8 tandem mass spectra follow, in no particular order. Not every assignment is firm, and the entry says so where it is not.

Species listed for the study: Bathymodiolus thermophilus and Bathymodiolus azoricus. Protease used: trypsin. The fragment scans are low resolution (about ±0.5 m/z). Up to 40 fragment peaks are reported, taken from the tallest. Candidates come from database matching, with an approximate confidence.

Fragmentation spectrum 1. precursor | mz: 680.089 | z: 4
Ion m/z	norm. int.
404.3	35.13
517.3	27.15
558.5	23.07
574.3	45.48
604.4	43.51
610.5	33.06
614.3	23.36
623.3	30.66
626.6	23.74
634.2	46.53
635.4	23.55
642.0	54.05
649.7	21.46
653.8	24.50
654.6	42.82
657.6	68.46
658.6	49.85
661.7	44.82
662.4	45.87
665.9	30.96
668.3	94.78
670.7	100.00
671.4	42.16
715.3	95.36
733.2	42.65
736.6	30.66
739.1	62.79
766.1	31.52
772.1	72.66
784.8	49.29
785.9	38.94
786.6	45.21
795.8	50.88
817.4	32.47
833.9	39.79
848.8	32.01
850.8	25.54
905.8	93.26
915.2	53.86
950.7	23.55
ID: TVETDKRDEANVLVEEANEAVADAK as its M+1 isotope, probability 0.90
Intensity explained: 19%
Bonds covered: 7 of 24
Residues the ladder does not order: T1-A10, N11-L13, V14-E15, N18-E19, A20-V21, A22-K25
Peak labels:
y4+ 404.3
y6+ 574.3
y12-H2O++ 614.3
y12++ 623.3
b13++ 736.6
y15++ 786.6
y8+ 817.4
b15++ 850.8
b16++ 915.2
b17++ 950.7

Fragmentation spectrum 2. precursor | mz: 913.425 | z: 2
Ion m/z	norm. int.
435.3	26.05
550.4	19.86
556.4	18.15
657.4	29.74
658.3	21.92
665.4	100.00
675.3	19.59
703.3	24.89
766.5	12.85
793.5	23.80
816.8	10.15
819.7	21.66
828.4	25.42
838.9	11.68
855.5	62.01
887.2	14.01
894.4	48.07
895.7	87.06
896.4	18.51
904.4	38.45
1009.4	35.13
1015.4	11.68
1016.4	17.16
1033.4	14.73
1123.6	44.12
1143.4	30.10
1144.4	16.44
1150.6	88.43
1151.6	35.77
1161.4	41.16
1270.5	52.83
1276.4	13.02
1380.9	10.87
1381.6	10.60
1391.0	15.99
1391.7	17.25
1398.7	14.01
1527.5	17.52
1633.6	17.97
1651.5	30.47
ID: GLQEQFNDTQN(deam)DFIR, probability 0.98
Intensity explained: 60%
Bonds covered: 11 of 14
Residues the ladder does not order: G1-L2, F13-R15
Peak labels:
y3+ 435.3
y4+ 550.4
b5+ 556.4
y5+ 665.4
a6+ 675.3
b6+ 703.3
y6+ 793.5
y13++ 828.4
y7+ 894.4
precursor-H2O++ 904.4
y8+ 1009.4
b9-H2O+ 1015.4
b9-NH3+ 1016.4
b9+ 1033.4
y9+ 1123.6
b10-H2O+ 1143.4
b10-H2O+ 13C 1144.4
b10+ 1161.4
y10+ 1270.5
b11+ 1276.4
y11-NH3+ 1381.6
b12+ 1391.7
y11+ 1398.7
y12+ 1527.5
b14-H2O+ 1633.6

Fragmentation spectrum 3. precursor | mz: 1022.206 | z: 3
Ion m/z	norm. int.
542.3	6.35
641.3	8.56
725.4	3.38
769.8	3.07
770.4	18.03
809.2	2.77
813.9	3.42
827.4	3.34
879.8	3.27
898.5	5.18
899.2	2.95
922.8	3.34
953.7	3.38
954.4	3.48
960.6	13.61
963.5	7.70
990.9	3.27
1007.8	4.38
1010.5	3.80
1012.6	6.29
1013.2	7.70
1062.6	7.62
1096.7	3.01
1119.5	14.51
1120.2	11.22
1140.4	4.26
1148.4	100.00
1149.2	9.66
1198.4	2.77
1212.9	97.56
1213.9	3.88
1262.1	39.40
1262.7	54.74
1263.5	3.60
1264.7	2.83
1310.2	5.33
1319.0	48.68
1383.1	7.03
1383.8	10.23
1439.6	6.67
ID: GELEIVEGDVVEVALESIDDGLGHTLLSR, probability 0.90
Intensity explained: 68%
Bonds covered: 10 of 28
Residues the ladder does not order: G1-E2, L3-E4, D9-V10, V11-E12, V13-E16, S17-D20, G21-R29
Peak labels:
b5+ 542.3
b6+ 641.3
b7+ 770.4
b8+ 827.4
y17++ 898.5
y9+ 953.7
y27+++ 960.6
y19++ 1012.6
y21++ 1119.5
y22++ 1148.4
y23++ 1212.9
y24++ 1262.1
y25++ 1319.0
y13+ 1383.8

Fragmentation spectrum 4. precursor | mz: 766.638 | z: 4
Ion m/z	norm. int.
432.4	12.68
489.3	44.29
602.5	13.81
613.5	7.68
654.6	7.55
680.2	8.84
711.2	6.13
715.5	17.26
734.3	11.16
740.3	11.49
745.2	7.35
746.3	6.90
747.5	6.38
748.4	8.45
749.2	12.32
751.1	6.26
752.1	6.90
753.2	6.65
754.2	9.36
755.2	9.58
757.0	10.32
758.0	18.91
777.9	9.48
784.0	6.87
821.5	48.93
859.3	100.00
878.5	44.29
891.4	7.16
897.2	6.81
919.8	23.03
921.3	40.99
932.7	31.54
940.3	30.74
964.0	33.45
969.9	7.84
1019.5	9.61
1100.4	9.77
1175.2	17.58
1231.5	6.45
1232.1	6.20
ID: IAYN(deam)GHETTGGFKNSTLAPLGSMLIGEGAR, probability 0.70 or IAYNGHETTGGFKN(deam)STLAPLGSMLIGEGAR, probability 0.15
Peak labels for the first candidate:
y4+ 432.4
y5+ 489.3
y6+ 602.5
b21+++ 711.2
y7+ 715.5
b22+++ 740.3
b23+++ 784.0
b24+++ 821.5
b25+++ 859.3
b26+++ 878.5
b17++ 897.2
b27+++ 921.3
b18++ 932.7
b28+++ 940.3
b29+++ 964.0
b23++ 1175.2

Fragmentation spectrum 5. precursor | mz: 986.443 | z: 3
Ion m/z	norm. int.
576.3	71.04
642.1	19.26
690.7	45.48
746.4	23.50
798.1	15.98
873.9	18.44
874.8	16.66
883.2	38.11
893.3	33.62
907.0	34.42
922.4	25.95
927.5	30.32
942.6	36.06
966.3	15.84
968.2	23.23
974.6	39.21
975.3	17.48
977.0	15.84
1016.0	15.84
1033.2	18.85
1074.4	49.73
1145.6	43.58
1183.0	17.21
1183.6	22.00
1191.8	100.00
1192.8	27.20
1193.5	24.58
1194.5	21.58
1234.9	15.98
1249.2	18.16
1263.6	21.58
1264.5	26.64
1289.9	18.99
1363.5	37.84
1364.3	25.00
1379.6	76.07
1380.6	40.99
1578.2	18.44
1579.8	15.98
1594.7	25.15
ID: M(ox)MTVN(-nh3)GLFGAGDAVGGTPHAFSSGSFTEGR, probability 0.20 or MM(ox)TVN(-nh3)GLFGAGDAVGGTPHAFSSGSFTEGR, probability 0.15
Peak labels for the first candidate:
b5+ 576.3
y12++ 642.1
y13++ 690.7
b7+ 746.4
y16++ 798.1
y18-H2O++ 873.9
y18++ 883.2
b8+ 893.3
b19++ 907.0
a9+ 922.4
y9+ 927.5
b20++ 942.6
b21++ 1016.0
y22++ 1033.2
y10+ 1074.4
y11+ 1145.6
y25++ 1191.8
b13+ 1264.5
y27++ 1289.9
b14+ or b28++ 1363.5
y13+ 1379.6
y13+ 13C 1380.6
y16+ 1594.7

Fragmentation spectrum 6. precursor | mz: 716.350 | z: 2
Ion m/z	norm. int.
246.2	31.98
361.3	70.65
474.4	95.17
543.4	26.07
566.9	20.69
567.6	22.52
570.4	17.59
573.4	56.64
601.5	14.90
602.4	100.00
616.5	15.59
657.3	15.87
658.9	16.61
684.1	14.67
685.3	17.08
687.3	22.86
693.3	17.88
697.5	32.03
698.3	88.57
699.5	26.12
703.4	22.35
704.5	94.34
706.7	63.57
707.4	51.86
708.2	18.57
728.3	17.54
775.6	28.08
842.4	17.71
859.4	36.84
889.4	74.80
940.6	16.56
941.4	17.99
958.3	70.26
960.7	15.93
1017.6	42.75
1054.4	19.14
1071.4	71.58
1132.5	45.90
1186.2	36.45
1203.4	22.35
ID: DIAN(deam)GANAMVIDAR, probability 0.99
Intensity explained: 70%
Bonds covered: 12 of 13
Residues the ladder does not order: A13-R14
Peak labels:
y2+ 246.2
y3+ 361.3
y4+ 474.4
b6+ 543.4
y11++ 566.9
y5+ 573.4
y12++ 602.4
b7+ 657.3
y13++ 658.9
y6-NH3+ 687.3
y6+ 704.5
b8+ 728.3
y7+ 775.6
b9-NH3+ 842.4
b9+ 859.4
y8+ 889.4
b10-H2O+ 940.6
b10-NH3+ 941.4
b10+ 958.3
y9+ 960.7
y10+ 1017.6
b11-NH3+ 1054.4
b11+ 1071.4
y11+ 1132.5
y12+ 1203.4

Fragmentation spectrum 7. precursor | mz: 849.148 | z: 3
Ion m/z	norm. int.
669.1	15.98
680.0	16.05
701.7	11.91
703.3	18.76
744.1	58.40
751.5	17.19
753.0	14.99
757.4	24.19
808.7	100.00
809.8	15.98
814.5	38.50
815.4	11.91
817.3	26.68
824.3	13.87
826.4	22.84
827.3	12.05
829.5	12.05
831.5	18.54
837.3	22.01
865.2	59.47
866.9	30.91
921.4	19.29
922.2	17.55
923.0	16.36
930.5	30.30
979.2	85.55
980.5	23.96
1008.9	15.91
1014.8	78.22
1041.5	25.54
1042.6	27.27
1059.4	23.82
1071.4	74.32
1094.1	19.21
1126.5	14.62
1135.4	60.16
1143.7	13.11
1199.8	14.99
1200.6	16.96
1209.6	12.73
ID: none found

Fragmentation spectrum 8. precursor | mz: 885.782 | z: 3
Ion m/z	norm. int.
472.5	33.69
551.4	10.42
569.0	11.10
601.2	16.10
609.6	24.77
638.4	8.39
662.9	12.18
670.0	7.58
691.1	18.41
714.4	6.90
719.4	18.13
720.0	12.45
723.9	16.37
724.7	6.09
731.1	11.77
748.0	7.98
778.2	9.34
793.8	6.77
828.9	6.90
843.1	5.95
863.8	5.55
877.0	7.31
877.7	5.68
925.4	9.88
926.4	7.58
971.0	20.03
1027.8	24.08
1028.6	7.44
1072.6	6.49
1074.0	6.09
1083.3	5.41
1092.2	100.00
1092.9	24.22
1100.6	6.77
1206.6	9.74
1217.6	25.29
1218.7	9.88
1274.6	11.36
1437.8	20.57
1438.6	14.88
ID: IWEANREVYLYPENYLEPSLR as its M+1 isotope, probability 0.90
Intensity explained: 62%
Bonds covered: 7 of 20
Residues the ladder does not order: I1-V8, Y9-L10, P12-N14, P18-R21
Peak labels:
y4+ 472.5
y5+ 601.2
y10++ 609.6
y11++ 691.1
y6+ 714.4
b11++ or y17+++ 719.4
y13++ 828.9
y7+ 877.7
b15++ 971.0
b16++ 1027.8
b17++ 1092.2
y10+ 1217.6
y10+ 13C 1218.7
b10+ 1274.6
b11+ 1437.8
b11+ 13C 1438.6